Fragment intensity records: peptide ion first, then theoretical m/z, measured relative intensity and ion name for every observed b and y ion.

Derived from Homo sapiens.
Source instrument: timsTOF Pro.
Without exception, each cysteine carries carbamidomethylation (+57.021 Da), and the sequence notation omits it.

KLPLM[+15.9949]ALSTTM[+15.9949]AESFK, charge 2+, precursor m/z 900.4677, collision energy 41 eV
581.293 | 999 "y(5)+"
294.181 | 725 "y(2)+"
381.213 | 681 "y(3)+"
339.239 | 601 "b(3)+"
1130.540 | 566 "y(10)+"
1201.577 | 460 "y(11)+"
1017.456 | 451 "y(9)+"
971.559 | 424 "b(9)+"
783.480 | 380 "b(7)+"
599.359 | 362 "b(5)+"
670.396 | 362 "b(6)+"
930.424 | 354 "y(8)+"
510.256 | 265 "y(4)+"
829.376 | 203 "y(7)+"
728.328 | 106 "y(6)+"

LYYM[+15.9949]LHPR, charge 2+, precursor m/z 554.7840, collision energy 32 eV
522.315 | 999 "y(4)+"
409.231 | 413 "y(3)+"
272.172 | 364 "y(2)+"
832.413 | 334 "y(6)+"
669.350 | 276 "y(5)+"
587.253 | 267 "b(4)+"
277.155 | 185 "b(2)+"
440.218 | 137 "b(3)+"
837.396 | 118 "b(6)+"
700.337 | 36 "b(5)+"
995.477 | 30 "y(7)+"

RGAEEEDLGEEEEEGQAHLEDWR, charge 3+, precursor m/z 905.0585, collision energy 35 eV
463.728 | 999 "y(7)++"
361.198 | 757 "y(2)+"
907.385 | 605 "y(15)++"
998.412 | 500 "b(18)++"
1119.475 | 484 "b(20)++"
605.268 | 462 "y(4)+"
1176.989 | 348 "b(21)++"
543.739 | 333 "b(10)++"
1215.512 | 333 "b(11)+"
718.352 | 295 "y(5)+"
926.448 | 272 "y(7)+"
855.411 | 227 "y(6)+"
787.322 | 189 "b(7)+"
900.406 | 83 "b(8)+"

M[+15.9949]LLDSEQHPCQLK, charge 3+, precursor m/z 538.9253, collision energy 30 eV
645.339 | 999 "y(5)+"
677.825 | 401 "y(11)++"
621.283 | 328 "y(10)++"
520.253 | 289 "y(8)++"
910.456 | 257 "y(7)+"
374.211 | 241 "b(3)+"
548.286 | 238 "y(4)+"
563.769 | 212 "y(9)++"
489.238 | 206 "b(4)+"
576.270 | 190 "b(5)+"
455.732 | 164 "y(7)++"
678.290 | 161 "b(11)++"
734.367 | 157 "y(12)++"
388.255 | 154 "y(3)+"
782.398 | 116 "y(6)+"
1241.558 | 96 "y(10)+"
833.371 | 93 "b(7)+"
391.703 | 87 "y(6)++"
614.260 | 87 "b(10)++"
1126.531 | 80 "y(9)+"
1039.499 | 39 "y(8)+"
705.312 | 35 "b(6)+"

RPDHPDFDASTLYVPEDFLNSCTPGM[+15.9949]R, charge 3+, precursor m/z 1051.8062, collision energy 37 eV
476.229 | 999 "y(4)+"
807.881 | 920 "b(14)++"
758.347 | 899 "b(13)++"
1051.466 | 747 "y(9)+"
676.815 | 740 "b(12)++"
1051.459 | 697 "b(9)+"
490.715 | 683 "b(8)++"
770.332 | 575 "y(13)++"
1051.976 | 532 "b(18)++"
657.284 | 518 "y(11)++"
599.771 | 481 "y(10)++"
620.273 | 439 "b(11)++"
856.407 | 439 "b(15)++"
978.442 | 410 "b(17)++"
1087.498 | 410 "y(19)++"
1515.686 | 410 "b(13)+"
1008.464 | 402 "y(17)++"
1289.071 | 395 "b(22)++"
1393.115 | 388 "y(24)++"
1539.657 | 388 "y(13)+"
1339.595 | 381 "b(23)++"
1313.561 | 374 "y(11)+"
1108.518 | 367 "b(19)++"
819.866 | 359 "y(14)++"
369.188 | 352 "b(3)+"
737.307 | 345 "y(6)+"
1614.755 | 338 "b(14)+"
824.339 | 331 "y(7)+"
506.247 | 323 "b(4)+"
1165.540 | 316 "b(20)++"
920.929 | 309 "b(16)++"
901.398 | 302 "y(15)++"
1239.539 | 302 "b(11)+"
1352.623 | 302 "b(12)+"
577.276 | 295 "y(5)+"
1138.491 | 288 "b(10)+"
938.382 | 230 "y(8)+"
1051.980 | 187 "y(18)++"
1198.534 | 187 "y(10)+"

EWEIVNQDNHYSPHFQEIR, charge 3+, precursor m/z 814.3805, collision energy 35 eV
1063.506 | 999 "y(17)++"
1156.546 | 876 "y(18)++"
316.129 | 842 "b(2)+"
892.909 | 685 "y(14)++"
942.443 | 674 "y(15)++"
445.172 | 651 "b(3)+"
545.304 | 629 "y(4)+"
899.426 | 573 "b(7)+"
288.203 | 471 "y(2)+"
714.344 | 427 "y(11)++"
926.484 | 292 "y(7)+"
692.373 | 146 "y(5)+"
657.324 | 123 "b(5)+"

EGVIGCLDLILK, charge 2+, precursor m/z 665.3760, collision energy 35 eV
931.528 | 999 "y(8)+"
286.140 | 464 "b(3)+"
714.476 | 347 "y(6)+"
1044.612 | 298 "y(9)+"
874.507 | 179 "y(7)+"
260.197 | 157 "y(2)+"
486.365 | 153 "y(4)+"
601.392 | 124 "y(5)+"
373.281 | 120 "y(3)+"
957.471 | 111 "b(9)+"
187.071 | 102 "b(2)+"
616.276 | 92 "b(6)+"
456.245 | 81 "b(5)+"
844.387 | 76 "b(8)+"
1200.702 | 55 "y(11)+"
399.224 | 49 "b(4)+"
1070.555 | 30 "b(10)+"
1143.681 | 13 "y(10)+"
729.360 | 12 "b(7)+"

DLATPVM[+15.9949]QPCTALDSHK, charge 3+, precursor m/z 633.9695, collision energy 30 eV
300.161 | 999 "y(5)++"
836.395 | 696 "y(15)++"
800.877 | 679 "y(14)++"
514.745 | 663 "y(9)++"
750.353 | 639 "y(13)++"
670.352 | 508 "y(6)+"
300.155 | 483 "b(3)+"
401.203 | 475 "b(4)+"
1028.483 | 459 "y(9)+"
599.315 | 450 "y(5)+"
371.204 | 442 "y(3)+"
771.400 | 442 "y(7)+"
486.231 | 410 "y(4)+"
652.292 | 393 "y(11)++"
1156.542 | 369 "y(10)+"
498.256 | 295 "b(5)+"
597.324 | 295 "b(6)+"
1129.502 | 279 "b(10)+"
229.118 | 213 "b(2)+"
872.418 | 205 "b(8)+"
284.172 | 197 "y(2)+"
1303.577 | 106 "y(11)+"
931.430 | 82 "y(8)+"